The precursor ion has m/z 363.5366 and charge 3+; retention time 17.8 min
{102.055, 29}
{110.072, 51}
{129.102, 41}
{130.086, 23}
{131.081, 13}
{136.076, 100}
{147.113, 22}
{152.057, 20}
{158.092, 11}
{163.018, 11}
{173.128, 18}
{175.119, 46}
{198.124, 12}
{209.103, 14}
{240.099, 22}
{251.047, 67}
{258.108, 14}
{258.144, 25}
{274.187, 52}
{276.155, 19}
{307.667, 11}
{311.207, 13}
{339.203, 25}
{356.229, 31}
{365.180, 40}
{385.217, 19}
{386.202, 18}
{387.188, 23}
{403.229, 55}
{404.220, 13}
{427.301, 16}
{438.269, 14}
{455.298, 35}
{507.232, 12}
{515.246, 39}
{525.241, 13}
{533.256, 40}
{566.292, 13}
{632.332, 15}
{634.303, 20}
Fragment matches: 147.11 y(1)+ +K, 276.16 y(2)+ +E, 533.26 y(4)+ +EQ, 634.30 y(5)+ +T, 356.23 b(3)+ +KLN, 455.30 b(4)+ +V, 129.10 y(1)-H2O+, 130.09 y(1)-NH3+, 258.14 y(2)-H2O+, 386.20 y(3)-H2O+, 387.19 y(3)-NH3+, 515.25 y(4)-H2O+, 339.20 b(3)-NH3+, 438.27 b(4)-NH3+, 427.30 a(4)+, 102.06 imm. E
Call: KLNVTEQEK
How sure: high, 99%
PTMs: none; Elemental formula: C46H81N13O17; Mass error: +0.6 ppm; Explained intensity: 39%; Bonds covered: 5 of 8; Taxon: Homo sapiens; Neutral mass: 1087.588 Da; Residues the ladder does not order: K1-N3, E6-Q7

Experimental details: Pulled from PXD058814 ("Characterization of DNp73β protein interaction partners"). The sample was sourced from Homo sapiens. Sample conditions: strain: Saos-2; material: cells; genotype: adenoviral overexpression of DNp73beta; extract: co-immunoprecipitate. The sample was digested using trypsin. Setup: Q Exactive HF, HCD.